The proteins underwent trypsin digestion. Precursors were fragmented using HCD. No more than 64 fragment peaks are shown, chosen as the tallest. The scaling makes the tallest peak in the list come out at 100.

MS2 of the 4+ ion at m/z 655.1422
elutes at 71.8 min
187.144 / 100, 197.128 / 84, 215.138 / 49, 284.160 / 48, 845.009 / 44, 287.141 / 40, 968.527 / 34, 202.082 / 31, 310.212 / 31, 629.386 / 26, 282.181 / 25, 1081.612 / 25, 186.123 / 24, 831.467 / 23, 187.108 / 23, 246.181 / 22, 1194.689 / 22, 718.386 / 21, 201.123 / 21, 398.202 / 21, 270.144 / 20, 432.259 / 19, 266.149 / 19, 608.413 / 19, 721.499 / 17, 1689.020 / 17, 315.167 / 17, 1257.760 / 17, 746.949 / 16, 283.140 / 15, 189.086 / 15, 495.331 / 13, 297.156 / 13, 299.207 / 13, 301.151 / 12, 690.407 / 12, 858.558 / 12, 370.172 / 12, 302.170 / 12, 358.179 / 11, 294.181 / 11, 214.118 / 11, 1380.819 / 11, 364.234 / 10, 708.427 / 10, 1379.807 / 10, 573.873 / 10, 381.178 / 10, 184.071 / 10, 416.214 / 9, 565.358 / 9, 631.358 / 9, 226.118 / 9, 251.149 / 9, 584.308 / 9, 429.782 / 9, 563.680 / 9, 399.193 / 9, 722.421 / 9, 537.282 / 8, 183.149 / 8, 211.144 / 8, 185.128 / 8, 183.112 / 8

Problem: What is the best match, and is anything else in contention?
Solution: ITSVNSLTLPVLK(cam)LLHLSAQWVK
Match confidence: highly likely
Lower-ranked matches: none found

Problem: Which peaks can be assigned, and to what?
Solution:
mz,ion
183.112,SL-H2O internal
183.149,LP-CO internal
184.071,NS-H2O internal
186.123,VN-CO internal
187.108,SV internal
187.144,a2
189.086,TS internal
197.128,b2-H2O
201.123,SL internal
202.082,NS internal
211.144,LP internal
214.118,VN internal
215.138,b2
246.181,y2
251.149,LH internal
283.140,SVN-H2O internal
284.160,b3-H2O
297.156,NSL-H2O internal
299.207,LK(cam) internal
301.151,SVN internal
302.170,b3
310.212,LPV internal
315.167,NSL internal
364.234,LLH internal
416.214,NSLT internal
432.259,y3
563.680,y14+++
584.308,b6-H2O
608.413,PVLK(cam)L internal
631.358,y5
690.407,y11++
718.386,y6
721.499,PVLK(cam)LL internal
746.949,y12++
831.467,y7
845.009,y14++
968.527,y8
1081.612,y9
1194.689,y10
1379.807,y11
1380.819,y11 13C
1689.020,y14

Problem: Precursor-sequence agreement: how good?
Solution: theoretical_mz=655.1414; error=+1.1 ppm.